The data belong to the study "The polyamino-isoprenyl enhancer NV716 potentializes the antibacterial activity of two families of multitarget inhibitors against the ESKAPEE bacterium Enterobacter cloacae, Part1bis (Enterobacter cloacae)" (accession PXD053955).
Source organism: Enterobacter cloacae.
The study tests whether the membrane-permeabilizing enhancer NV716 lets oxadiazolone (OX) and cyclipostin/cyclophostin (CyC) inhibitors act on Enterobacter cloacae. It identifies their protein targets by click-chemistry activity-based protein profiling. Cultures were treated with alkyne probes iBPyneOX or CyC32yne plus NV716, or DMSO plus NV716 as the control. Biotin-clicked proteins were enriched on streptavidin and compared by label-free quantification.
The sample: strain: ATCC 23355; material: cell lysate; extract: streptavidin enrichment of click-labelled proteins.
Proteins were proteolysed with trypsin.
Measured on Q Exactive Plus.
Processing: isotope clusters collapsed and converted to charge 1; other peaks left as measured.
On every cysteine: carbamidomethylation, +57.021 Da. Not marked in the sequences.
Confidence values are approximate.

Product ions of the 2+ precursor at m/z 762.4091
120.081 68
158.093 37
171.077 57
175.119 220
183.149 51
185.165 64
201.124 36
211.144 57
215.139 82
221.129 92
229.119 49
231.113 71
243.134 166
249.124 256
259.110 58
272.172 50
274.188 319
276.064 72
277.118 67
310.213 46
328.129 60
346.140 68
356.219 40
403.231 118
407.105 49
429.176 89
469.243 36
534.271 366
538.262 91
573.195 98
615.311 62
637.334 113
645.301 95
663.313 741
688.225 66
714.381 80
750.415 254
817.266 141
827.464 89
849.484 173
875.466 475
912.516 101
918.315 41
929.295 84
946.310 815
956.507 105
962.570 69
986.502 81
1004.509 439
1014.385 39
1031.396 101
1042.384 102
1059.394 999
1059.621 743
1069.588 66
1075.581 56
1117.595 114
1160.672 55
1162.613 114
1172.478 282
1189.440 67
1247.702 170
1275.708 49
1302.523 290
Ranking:
  EFSTPLVLVFSER | 0.99
Theoretical neutral mass: 1522.8031 Da | Share of listed intensity explained: 24% | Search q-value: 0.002 | Stretches of unproven order: E1-F2, F10-E12
What each peak is: y9+ 1059.62; a2+ 249.12; y6+ 750.42; y1+ 175.12; y7+ 849.48; y11+ 1247.70; y5+ 637.33; y4+ 538.26; y8+ 962.57; Imm-F 120.08; b3-H2O+ 346.14; b2+ 277.12; b2-H2O+ 259.11; y10+ 1160.67; int(PLV) 310.21; y1-NH3+ 158.09